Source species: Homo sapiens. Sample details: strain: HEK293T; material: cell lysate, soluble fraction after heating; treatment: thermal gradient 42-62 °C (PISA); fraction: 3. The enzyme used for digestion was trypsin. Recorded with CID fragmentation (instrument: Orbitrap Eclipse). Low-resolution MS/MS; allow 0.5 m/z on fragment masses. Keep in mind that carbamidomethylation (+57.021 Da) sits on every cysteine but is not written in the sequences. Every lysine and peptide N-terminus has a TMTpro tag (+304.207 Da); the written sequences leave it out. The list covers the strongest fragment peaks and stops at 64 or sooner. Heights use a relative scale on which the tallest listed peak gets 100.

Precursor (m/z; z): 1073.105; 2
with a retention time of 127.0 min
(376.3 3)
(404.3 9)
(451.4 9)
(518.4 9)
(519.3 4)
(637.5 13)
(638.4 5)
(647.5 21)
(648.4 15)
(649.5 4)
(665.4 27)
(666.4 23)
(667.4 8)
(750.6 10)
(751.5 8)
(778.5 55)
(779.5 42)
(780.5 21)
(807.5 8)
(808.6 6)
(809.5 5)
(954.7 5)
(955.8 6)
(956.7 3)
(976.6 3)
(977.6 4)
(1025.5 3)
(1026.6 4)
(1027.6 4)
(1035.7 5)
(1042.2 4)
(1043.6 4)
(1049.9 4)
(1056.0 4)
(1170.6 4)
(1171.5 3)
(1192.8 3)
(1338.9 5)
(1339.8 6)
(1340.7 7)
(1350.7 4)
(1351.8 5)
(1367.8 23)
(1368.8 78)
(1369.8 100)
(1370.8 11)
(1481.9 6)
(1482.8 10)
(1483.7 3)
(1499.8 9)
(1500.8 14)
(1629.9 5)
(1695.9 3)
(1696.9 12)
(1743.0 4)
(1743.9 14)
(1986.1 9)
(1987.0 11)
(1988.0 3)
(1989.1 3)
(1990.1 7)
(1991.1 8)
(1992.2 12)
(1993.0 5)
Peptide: VNFIPTGSAFCPVK
Est. probability: 99%
Mods: only the fixed ones | Formula: C87[13C]14H159N19[15N]4O25S | Intensity explained: 29% | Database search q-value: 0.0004 | Source protein: Glucocorticoid-induced transcript 1 protein (GLCCI1, Q86VQ1) | Position in protein: 451-464 | Measured neutral mass: 2144.195 Da | Residues whose order the peaks leave open: P5-T6, G7-S8, P12-V13
Identified fragments:
a1 376.3
b1 404.3
y1 451.4
b2 518.4
b2 iso1 519.3
a3 637.5
y3 647.5
b3 665.4
a4 750.6
b4 778.5
y4 807.5
y5 954.7
b6 976.6
y6 1025.5
b10 1338.9
y10-NH3 1350.7
y10 1367.8
b11-NH3 1481.9